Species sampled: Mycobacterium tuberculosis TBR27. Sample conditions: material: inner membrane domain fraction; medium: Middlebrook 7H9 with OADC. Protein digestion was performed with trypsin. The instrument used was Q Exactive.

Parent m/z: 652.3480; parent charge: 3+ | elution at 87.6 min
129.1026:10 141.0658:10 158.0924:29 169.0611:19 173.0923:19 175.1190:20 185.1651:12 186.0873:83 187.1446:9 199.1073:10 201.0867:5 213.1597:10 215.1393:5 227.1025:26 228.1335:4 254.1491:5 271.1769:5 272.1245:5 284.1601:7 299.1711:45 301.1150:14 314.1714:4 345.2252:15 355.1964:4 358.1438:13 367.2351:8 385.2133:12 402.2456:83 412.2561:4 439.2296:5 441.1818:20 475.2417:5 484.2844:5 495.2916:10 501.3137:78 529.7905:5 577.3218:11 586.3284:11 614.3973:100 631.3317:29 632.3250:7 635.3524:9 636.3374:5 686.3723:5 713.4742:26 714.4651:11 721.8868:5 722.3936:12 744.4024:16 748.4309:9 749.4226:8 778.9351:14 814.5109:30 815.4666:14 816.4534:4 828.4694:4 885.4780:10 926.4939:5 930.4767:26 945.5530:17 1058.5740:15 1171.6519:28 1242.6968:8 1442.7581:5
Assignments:
a2: 158.0924
b2-NH3: 169.0611
y1: 175.1190
b2: 186.0873
int AEA: 272.1245
b3: 301.1150
int LAE: 314.1714
int LAEA: 385.2133
y3: 475.2417
y9++: 529.7905
y10-H2O++: 577.3218
y10++: 586.3284
y5: 631.3317
y5 13C: 632.3250
y12++: 686.3723
y13++: 721.8868
y16++: 885.4780
y8: 930.4767
y9: 1058.5740
y10: 1171.6519
y11: 1242.6968
y13: 1442.7581
Suggested sequence: NADVLAEALKDALGVNWR (confident, 99%)
PTMs: none; Theoretical neutral mass: 1954.0272 Da; Precursor error: -2.6 ppm; Explained intensity: 33%; Bonds covered: 11 of 17; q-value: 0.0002; Organism: Mycobacterium tuberculosis; Measured neutral mass: 1954.022 Da
Probable second peptide in the scan: ANLLTLSAPEMTVLVGGLR, 3+, precursor 652.37. Ions: b3 299.1711, y3 345.2252, y4 402.2456, b4 412.2561, y5 501.3137, y6 614.3973, y7 713.4742, y8 814.5109, y9 945.5530